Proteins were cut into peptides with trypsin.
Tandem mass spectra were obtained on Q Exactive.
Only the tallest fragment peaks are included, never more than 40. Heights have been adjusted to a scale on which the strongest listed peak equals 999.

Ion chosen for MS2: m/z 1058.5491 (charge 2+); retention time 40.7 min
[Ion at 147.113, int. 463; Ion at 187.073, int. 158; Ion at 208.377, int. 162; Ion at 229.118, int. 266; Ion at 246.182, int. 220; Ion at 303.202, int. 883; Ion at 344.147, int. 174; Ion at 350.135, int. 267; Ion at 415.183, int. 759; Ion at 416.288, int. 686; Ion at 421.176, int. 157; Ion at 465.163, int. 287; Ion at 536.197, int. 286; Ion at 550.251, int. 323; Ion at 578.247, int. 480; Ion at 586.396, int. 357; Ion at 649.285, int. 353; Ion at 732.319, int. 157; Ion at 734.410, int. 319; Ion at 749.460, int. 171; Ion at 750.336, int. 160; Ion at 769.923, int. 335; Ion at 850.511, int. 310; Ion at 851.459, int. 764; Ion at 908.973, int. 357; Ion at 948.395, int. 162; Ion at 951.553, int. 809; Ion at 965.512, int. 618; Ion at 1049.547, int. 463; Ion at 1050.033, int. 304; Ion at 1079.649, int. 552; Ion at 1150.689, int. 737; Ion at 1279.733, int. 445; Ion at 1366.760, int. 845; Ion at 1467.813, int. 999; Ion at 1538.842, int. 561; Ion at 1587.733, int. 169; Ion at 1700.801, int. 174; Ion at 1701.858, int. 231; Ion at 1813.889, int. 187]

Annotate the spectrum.
147.113 (y1 +K); 246.182 (y2 +V); 303.202 (y3 +G); 416.288 (y4 +I); 586.396 (y6 +GI); 749.460 (y7 +Y); 850.511 (y8 +T); 951.553 (y9 +T); 1079.649 (y10 +K); 1150.689 (y11 +A); 1279.733 (y12 +E); 1366.760 (y13 +S); 1467.813 (y14 +T); 734.410 (y14(2+)); 1538.842 (y15 +A); 769.923 (y15(2+)); 851.459 (y16(2+) +Y); 908.973 (y17(2+) +D); 965.512 (y18(2+) +I); 187.073 (b2 +AD); 415.183 (b4 +ID); 578.247 (b5 +Y); 649.285 (b6 +A); 750.336 (b7 +T); 1587.733 (b15); 1700.801 (b16 +I); 1813.889 (b17 +I); 732.319 (b7-H2O); 948.395 (b9-H2O); 550.251 (a5); 1049.547 (parent-H2O(2+)); 1050.033 (parent-NH3(2+)); 229.118 (DI internal); 344.147 (DID internal); 350.135 (DYA internal)

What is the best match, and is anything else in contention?
ADIDYATSEAKTTYGIIGVK, probability 99%

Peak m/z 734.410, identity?
m/z 734.410 is identified as y14(2+), representing the last 14 residues (TSEAKTTYGIIGVK), charge 2+.

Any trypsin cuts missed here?
Missed after K11; count 1.

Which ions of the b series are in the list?
b2, b4, b5, b6, b7, b15, b16 and b17.

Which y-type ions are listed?
y1, y2, y3, y4, y6, y7, y8, y9, y10, y11, y12, y13, y14, y15, y16, y17 and y18.